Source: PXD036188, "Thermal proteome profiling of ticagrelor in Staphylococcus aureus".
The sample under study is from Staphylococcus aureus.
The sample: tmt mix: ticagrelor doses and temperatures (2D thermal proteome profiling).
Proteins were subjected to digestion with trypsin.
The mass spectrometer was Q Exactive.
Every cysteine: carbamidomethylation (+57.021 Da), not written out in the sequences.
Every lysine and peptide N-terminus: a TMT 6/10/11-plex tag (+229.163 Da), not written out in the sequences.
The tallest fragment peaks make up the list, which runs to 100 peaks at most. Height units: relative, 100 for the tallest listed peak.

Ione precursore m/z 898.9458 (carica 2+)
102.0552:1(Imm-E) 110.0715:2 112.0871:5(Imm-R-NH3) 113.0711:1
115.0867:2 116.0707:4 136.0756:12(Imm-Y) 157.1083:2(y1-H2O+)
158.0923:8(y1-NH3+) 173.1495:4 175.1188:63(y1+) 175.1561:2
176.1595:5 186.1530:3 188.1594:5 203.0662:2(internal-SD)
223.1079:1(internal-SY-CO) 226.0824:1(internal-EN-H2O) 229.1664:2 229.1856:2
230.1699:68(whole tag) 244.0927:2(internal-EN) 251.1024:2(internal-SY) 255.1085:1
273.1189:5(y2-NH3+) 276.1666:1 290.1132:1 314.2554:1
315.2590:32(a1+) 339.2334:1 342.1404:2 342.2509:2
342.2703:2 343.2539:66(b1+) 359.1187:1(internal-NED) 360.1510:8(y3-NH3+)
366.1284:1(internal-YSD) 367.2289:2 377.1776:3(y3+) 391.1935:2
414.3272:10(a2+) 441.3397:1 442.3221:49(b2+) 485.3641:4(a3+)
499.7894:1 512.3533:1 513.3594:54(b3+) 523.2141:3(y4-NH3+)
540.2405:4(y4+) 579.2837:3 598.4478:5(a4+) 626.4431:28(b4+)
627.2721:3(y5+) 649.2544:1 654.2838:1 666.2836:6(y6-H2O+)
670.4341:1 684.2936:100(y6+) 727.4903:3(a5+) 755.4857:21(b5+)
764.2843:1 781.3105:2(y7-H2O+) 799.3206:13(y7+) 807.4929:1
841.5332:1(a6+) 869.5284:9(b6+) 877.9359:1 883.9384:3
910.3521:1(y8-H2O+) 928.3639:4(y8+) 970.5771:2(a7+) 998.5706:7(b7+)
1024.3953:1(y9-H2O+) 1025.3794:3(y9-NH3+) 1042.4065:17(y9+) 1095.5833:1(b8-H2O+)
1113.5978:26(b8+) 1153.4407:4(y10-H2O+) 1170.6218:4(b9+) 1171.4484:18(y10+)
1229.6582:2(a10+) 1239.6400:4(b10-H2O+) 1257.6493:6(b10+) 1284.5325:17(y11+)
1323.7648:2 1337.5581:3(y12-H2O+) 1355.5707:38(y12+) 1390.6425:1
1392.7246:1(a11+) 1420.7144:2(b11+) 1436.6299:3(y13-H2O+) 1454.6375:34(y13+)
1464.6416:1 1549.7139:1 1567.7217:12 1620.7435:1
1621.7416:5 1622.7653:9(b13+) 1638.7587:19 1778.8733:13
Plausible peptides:
* LVAIENEDGSYSDR: confident
PTMs: only the fixed ones
Molecular formula: C73[13C]4H122N19[15N]O29
Precursor error: -1.1 ppm
Intensity explained: 87%
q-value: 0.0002